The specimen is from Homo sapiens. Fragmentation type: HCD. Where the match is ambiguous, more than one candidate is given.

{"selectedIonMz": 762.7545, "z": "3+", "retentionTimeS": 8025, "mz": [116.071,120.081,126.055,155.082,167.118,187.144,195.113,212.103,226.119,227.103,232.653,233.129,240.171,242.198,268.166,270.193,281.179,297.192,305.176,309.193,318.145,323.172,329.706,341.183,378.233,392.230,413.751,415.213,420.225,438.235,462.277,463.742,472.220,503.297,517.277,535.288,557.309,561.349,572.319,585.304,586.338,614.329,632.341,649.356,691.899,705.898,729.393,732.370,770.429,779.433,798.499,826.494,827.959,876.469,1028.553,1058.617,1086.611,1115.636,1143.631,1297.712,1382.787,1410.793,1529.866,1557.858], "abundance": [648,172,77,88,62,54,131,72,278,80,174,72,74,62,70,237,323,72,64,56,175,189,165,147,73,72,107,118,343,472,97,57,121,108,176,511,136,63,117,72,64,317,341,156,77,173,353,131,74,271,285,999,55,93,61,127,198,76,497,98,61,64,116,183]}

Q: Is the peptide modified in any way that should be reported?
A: None.

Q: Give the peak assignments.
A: 116.07 y1+ +P | 341.18 y3+ +PQ | 438.24 y4+ +P | 535.29 y5+ +P | 632.34 y6+ +P | 729.39 y7+ +P | 876.47 y8+ +F | 270.19 b2+ +RI | 232.65 b4++ +PP | 561.35 b5+ +P | 281.18 b5++ | 329.71 b6++ +P | 378.23 b7++ +P | 826.49 b8+ +A | 413.75 b8++ | 462.28 b9++ +P | 1086.61 b10+ +Y | 1143.63 b11+ +G | 572.32 b11++ | 1297.71 b13+ +PG | 649.36 b13++ | 1410.79 b14+ +I | 705.90 b14++ | 1557.86 b15+ +F | 779.43 b15++ | 827.96 b16++ +P | 226.12 y2-H2O+ | 227.10 y2-NH3+ | 323.17 y3-H2O+ | 420.23 y4-H2O+ | 770.43 b15-H2O++ | 242.20 a2+ | 798.50 a8+ | 1058.62 a10+ | 1115.64 a11+ | 1382.79 a14+ | 1529.87 a15+ | 155.08 int. GP | 167.12 int. PP-CO | 195.11 int. PP | 212.10 int. GPG | 268.17 int. PGI | 318.15 int. PYG | 472.22 int. PYGPG | 517.28 int. PPPPQ | 557.31 int. PPPPPA | 585.30 int. PYGPGI | 614.33 int. PPPPPQ | 120.08 imm(F)

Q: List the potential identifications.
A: {"RIPPPPPAPYGPGIFPPPPPQP": "99%"}

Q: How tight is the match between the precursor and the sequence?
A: Computed m/z 762.7526, giving +2.4 ppm error.

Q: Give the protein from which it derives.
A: Submaxillary gland androgen-regulated protein 3B (SMR3B, P02814), residues 58 to 79.

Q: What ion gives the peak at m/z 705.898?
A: The ion at m/z 705.898 is b14++, corresponding to the first 14 residues (RIPPPPPAPYGPGI), charge 2+.